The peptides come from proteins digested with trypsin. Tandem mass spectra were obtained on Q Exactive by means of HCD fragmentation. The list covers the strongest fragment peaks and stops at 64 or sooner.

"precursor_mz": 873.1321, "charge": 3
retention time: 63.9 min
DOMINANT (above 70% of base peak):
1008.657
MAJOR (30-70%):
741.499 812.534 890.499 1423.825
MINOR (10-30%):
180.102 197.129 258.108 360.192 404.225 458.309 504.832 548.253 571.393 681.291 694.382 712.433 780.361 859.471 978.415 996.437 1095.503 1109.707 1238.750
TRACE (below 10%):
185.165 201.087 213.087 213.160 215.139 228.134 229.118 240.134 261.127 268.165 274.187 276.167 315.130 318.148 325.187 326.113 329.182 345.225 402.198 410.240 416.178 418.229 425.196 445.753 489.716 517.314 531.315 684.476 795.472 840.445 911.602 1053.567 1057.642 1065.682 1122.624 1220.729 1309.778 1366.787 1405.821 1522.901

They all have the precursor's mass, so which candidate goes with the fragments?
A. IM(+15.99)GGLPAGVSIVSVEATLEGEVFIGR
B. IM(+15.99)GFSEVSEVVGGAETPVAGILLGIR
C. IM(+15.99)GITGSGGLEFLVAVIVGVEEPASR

Option B.

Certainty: fairly high, 90%
Interpreted peaks: 197.129 -> b2-64, 201.087 -> internal AE, 228.134 -> internal VAG, 229.118 -> internal EV, 258.108 -> internal GAE, 261.127 -> b2, 268.165 -> internal PVA, 315.130 -> internal GGAE, 318.148 -> b3, 325.187 -> internal PVAG, 345.225 -> y3, 458.309 -> y4, 504.832 -> y10^2, 571.393 -> y5, 681.291 -> b6, 684.476 -> y6, 741.499 -> y7, 780.361 -> b7, 812.534 -> y8, 911.602 -> y9, 996.437 -> b9, 1008.657 -> y10, 1095.503 -> b10, 1109.707 -> y11, 1220.729 -> y12-18, 1238.750 -> y12, 1309.778 -> y13, 1405.821 -> y15-18, 1423.825 -> y15, 1522.901 -> y16